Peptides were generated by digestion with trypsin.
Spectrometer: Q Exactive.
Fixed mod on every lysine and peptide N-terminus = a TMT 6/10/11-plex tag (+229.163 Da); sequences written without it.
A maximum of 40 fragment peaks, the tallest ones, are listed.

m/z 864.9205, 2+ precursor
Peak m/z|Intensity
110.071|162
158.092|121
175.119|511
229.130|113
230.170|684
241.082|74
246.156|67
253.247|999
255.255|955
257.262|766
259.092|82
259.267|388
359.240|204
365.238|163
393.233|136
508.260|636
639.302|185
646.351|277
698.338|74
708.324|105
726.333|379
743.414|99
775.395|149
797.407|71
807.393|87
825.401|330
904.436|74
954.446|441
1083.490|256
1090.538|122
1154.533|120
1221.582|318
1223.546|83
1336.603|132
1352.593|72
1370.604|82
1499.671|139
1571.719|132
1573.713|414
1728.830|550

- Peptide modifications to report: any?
  No modifications to list.

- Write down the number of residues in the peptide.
  The peptide has 13 residues.

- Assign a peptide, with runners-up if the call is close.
  YDMSVEEASELAR - 99%

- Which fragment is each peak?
  m/z 230.170: cleaved tag
m/z 508.260: b2
m/z 1728.830: prec
m/z 175.119: y1
m/z 954.446: b6
m/z 726.333: b4
m/z 825.401: b5
m/z 1221.582: y11
m/z 646.351: y6
m/z 1083.490: b7
m/z 359.240: y3
m/z 639.302: b3
m/z 365.238: a1
m/z 775.395: y7
m/z 393.233: b1
m/z 1336.603: y12
m/z 1090.538: y10
m/z 158.092: y1-NH3
m/z 1154.533: b8
m/z 229.130: y2-NH3
m/z 708.324: b4-H2O
m/z 807.393: b5-H2O
m/z 1223.546: b9-H2O
m/z 1370.604: b10
m/z 259.092: internal EE
m/z 904.436: y8
m/z 241.082: internal EE-H2O
m/z 698.338: a4
m/z 1352.593: b10-H2O
m/z 797.407: a5
m/z 246.156: y2

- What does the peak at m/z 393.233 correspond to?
  The ion b1 accounts for m/z 393.233: the first residue (Y), charge 1+.

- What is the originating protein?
  Proteasome subunit beta (KIW84_054048, A0A9D5AE16, Pisum sativum), residues 200 to 212.